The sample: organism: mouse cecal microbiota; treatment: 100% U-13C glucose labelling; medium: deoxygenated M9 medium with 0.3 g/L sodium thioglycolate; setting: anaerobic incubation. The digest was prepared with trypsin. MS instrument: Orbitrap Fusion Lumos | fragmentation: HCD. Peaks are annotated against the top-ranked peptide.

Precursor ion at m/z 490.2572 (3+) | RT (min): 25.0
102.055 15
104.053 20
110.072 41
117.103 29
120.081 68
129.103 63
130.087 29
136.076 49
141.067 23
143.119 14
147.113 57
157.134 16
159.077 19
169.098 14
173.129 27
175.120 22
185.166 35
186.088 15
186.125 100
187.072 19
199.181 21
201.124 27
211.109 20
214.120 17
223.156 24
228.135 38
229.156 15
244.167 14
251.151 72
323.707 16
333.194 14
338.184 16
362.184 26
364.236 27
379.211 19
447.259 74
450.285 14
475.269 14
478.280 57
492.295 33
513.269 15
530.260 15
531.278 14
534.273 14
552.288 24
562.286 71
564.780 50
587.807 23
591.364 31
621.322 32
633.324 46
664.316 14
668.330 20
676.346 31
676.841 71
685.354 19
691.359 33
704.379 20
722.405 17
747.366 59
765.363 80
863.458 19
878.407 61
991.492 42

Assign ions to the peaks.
{"147.113": "y1 +K", "447.259": "y5", "562.286": "y6 +D", "633.324": "y7 +A", "747.366": "y8 +N", "878.407": "y9 +M", "991.492": "y10 +I", "564.780": "y11++ +H", "621.322": "y12++ +L", "685.354": "y13++ +Q", "228.135": "b2 +VQ", "478.280": "b4 +LH", "591.364": "b5 +I", "722.405": "b6 +M", "129.103": "y1-H2O", "130.087": "y1-NH3", "229.156": "y2-NH3", "676.346": "y13-H2O++", "676.841": "y13-NH3++", "211.109": "b2-NH3", "450.285": "a4", "159.077": "int(AD-CO)", "186.088": "int(NA)", "187.072": "int(AD)", "223.156": "int(LH-CO)", "251.151": "int(LH)", "364.236": "int(LHI)", "379.211": "int(QLH)", "492.295": "int(QLHI)", "104.053": "M immonium", "110.072": "H immonium"}

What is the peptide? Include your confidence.
VQLHIMNADGSGVK - 99%

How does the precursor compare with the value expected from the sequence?
The calculated value is m/z 490.2574, and the resulting error is -0.4 ppm.

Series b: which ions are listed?
b2, b4, b5 and b6.